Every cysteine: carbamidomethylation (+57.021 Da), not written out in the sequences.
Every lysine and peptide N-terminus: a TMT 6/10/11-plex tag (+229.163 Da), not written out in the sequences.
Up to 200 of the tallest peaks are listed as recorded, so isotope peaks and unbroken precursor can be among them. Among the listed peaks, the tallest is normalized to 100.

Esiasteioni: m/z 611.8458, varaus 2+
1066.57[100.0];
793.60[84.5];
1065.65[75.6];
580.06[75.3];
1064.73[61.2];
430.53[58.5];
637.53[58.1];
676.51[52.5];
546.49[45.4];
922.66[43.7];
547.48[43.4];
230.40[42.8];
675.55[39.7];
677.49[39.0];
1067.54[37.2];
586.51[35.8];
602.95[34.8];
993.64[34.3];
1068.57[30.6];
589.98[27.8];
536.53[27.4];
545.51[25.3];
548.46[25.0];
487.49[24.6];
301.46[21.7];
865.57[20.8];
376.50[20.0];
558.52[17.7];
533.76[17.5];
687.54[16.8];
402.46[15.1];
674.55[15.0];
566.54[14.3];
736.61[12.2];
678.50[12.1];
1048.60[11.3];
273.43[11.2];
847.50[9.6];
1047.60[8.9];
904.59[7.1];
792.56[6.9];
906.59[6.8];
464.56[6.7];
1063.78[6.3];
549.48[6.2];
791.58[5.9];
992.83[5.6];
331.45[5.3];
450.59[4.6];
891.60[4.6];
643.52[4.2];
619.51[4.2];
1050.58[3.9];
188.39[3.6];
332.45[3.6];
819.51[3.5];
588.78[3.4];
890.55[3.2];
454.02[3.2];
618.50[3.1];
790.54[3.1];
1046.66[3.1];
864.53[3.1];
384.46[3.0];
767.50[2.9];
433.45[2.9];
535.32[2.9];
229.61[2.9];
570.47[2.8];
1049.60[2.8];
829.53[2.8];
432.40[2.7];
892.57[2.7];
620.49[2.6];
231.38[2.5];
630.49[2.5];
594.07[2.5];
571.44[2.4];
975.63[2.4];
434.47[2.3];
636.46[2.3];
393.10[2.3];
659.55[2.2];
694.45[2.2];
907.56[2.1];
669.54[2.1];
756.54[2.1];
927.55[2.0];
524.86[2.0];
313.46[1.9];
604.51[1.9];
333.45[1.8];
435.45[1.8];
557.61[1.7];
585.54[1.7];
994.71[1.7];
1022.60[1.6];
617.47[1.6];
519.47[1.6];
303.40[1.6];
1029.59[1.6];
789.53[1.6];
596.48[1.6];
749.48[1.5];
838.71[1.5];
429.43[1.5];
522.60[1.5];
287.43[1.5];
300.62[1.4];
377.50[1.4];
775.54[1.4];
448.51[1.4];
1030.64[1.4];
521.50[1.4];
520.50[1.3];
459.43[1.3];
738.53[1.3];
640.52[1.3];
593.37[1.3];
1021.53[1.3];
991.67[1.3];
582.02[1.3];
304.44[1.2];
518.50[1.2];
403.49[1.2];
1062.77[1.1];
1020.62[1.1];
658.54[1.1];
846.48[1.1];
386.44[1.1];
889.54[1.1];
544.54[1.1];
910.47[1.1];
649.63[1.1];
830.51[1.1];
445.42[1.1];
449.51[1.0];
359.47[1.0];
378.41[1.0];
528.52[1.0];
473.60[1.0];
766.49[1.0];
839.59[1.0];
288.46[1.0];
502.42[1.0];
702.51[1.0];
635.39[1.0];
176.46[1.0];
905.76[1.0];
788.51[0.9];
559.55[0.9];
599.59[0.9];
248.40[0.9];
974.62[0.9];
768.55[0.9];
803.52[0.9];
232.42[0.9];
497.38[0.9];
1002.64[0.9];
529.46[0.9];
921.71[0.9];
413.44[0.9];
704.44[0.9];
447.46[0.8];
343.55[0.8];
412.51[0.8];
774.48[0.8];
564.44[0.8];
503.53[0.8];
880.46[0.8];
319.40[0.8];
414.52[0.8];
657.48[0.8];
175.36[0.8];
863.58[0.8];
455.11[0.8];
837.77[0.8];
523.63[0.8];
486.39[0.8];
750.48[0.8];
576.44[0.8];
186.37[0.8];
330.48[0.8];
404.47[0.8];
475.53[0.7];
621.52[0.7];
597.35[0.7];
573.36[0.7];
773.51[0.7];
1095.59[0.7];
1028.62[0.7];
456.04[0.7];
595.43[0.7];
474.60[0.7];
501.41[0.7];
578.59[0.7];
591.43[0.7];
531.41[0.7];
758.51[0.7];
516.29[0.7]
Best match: AEGVTCK
How sure: high
Not ruled out: none found
Monoisotopic mass: 1221.6793 Da | Precursor error: -1.8 ppm | Explained intensity: 31% | Backbone bonds with an ion: 6 of 6 | Source protein: Retinol-binding protein 1 (Rbp1, P02696) | Position in protein: 122-128 | Protein's organism: Rattus norvegicus | Measured neutral mass: 1221.677 Da
Peaks accounted for: y1 at 376.50, y2 at 536.53, y3 at 637.53, y4 at 736.61, y5 at 793.60, y6 at 922.66, b1 at 301.46, b2 at 430.53, b3 at 487.49, b4 at 586.51, b5 at 687.54, b6 at 847.50, y3-H2O at 619.51, y6-H2O at 904.59, b5-H2O at 669.54, b6-H2O at 829.53, a1 at 273.43, a2 at 402.46, a4 at 558.52, a5 at 659.55, precursor-H2O²⁺ at 602.95, y1 M+1 at 377.50, b6-H2O M+1 at 830.51, y6-H2O M+1 at 905.76

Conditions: This one is from Rattus norvegicus. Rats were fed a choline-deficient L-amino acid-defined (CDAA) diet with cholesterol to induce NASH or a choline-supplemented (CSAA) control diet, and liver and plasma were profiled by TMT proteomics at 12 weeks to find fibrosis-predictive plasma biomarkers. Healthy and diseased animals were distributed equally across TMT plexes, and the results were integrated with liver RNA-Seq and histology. Conditions of this sample: strain: Han Wistar (RjHan:WI); time: 12 weeks on diet; diet: CDAA and CSAA animals mixed in one TMT plex. The peptides come from proteins digested with trypsin. Fragmentation: CID; instrument: Orbitrap Fusion Lumos. Expect fragment mass errors of up to 0.5 m/z.